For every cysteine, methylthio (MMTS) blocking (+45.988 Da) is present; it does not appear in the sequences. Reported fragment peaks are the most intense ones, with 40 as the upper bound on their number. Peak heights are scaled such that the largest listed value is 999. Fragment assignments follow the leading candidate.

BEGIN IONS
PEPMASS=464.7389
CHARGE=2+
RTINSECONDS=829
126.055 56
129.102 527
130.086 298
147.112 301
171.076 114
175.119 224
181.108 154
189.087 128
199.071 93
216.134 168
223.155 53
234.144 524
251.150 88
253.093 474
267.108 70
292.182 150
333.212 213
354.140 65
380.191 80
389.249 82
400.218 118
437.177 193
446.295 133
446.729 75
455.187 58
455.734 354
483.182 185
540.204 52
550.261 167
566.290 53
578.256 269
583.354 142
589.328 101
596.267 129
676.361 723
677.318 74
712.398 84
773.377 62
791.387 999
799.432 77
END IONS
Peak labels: y1-H2O (129.102), y1-NH3 (130.086), y1 (147.112), a2 (189.087), b2-H2O (199.071), y2-H2O (216.134), int. HI-CO (223.155), y2 (234.144), int. HI (251.150), int. EH (267.108), y5++ (292.182), y3 (333.212), int. SEH (354.140), int. EHI (380.191), y7++ (400.218), y4 (446.295), a4 (455.187), precursor-H2O++ (455.734), b4 (483.182), b5-H2O (578.256), y5 (583.354), b5 (596.267), b6-H2O (677.318), y6 (712.398), y7 (799.432)
Matches:
1. ESEHIVSK	high
Mods: none; Calculated monoisotopic mass: 927.4662 Da; Explained intensity: 55%; Bonds covered: 7 of 7; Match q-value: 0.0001; Measured neutral mass: 927.463 Da
Another precursor seems to contribute: HDSAETIR/2 at m/z 464.73, with y1 (175.119), b2 (253.093), y3 (389.249), b5 (540.204), y5 (589.328), y6 (676.361), y7 (791.387)

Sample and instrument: The sample analysed here came from Marchantia polymorpha. Proteolytic enzyme: trypsin. Instrument: Orbitrap Exploris 480 (fragmentation by HCD).